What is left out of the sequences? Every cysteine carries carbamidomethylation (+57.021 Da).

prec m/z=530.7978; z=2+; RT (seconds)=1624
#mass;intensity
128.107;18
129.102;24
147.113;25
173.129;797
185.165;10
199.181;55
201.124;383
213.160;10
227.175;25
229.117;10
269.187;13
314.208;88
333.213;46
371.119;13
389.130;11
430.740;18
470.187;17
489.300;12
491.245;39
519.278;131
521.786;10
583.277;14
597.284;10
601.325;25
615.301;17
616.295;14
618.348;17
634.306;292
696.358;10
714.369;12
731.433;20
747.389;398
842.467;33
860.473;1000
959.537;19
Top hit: TVLLDGESVK
Estimated confidence: 0.99
Modifications: none
Molecular formula: C46H81N11O17
Mass error: -0.1 ppm
Share of listed intensity explained: 93%
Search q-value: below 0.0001
Order not fixed by the main ion series: G6-E7, S8-V9
What each peak is: 147.113 y1; 333.213 y3; 519.278 y5; 634.306 y6; 747.389 y7; 860.473 y8; 430.740 y8++; 959.537 y9; 201.124 b2; 314.208 b3; 129.102 y1-H2O; 616.295 y6-H2O; 842.467 y8-H2O; 173.129 a2; 185.165 int(VL-CO); 199.181 int(LL-CO); 213.160 int(VL); 227.175 int(LL); 229.117 int(LD); 389.130 int(DGES)

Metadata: The sample comes from Ferrimicrobium acidiphilum DSM 19497. Recorded for this sample: strain: DSM 19497; material: cells. For digestion, trypsin was used. Fragment spectra were generated by HCD and measured on Orbitrap Fusion.